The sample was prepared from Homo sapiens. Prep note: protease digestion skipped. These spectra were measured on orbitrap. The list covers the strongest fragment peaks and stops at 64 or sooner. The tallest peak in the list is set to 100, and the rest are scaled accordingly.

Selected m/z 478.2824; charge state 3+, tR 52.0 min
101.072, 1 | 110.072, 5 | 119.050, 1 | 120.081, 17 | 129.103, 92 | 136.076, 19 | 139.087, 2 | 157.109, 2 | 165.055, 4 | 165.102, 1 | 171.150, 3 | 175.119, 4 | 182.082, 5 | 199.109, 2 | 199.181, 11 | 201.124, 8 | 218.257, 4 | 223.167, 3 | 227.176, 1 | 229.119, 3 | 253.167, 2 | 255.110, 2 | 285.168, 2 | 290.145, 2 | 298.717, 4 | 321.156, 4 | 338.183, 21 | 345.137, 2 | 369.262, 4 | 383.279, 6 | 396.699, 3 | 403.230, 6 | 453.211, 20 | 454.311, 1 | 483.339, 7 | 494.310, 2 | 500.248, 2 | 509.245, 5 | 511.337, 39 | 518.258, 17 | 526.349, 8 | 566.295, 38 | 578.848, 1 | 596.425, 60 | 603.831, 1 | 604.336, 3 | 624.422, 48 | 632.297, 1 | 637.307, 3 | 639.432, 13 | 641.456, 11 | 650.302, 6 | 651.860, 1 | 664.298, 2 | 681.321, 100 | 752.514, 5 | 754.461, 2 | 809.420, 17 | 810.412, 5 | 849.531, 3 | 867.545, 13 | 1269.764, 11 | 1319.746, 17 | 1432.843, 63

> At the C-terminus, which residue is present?
Tyrosine [Y].

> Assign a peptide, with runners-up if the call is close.
IIRAGIKDIDRY
Certainty: confident

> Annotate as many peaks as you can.
y1 +Y 182.082, y2 +R 338.183, y3 +D 453.211, y4 +I 566.295, y5 +D 681.321, y6 +K 809.420, y10++ 603.831, y11 +I 1319.746, b2 +II 227.176, b3 +R 383.279, b4 +A 454.311, b5 +G 511.337, b6 +I 624.422, b7 +K 752.514, b8 +D 867.545, y2-NH3 321.156, y5-NH3 664.298, y6-NH3++ 396.699, y11-NH3++ 651.860, b5-NH3 494.310, b8-H2O 849.531, a2 199.181, a5 483.339, a6 596.425, internal-DI-CO 201.124, internal-DI 229.119, internal-RAG 285.168, internal-DIDR 500.248, Y immonium 136.076

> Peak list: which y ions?
y1, y2, y3, y4, y5, y6, y10 and y11.

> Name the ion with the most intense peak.
m/z 681.321 is y5: the last 5 residues (DIDRY), charge 1+.

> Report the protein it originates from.
Tetratricopeptide repeat protein 14 (TTC14, Q96N46), residues 188 to 199.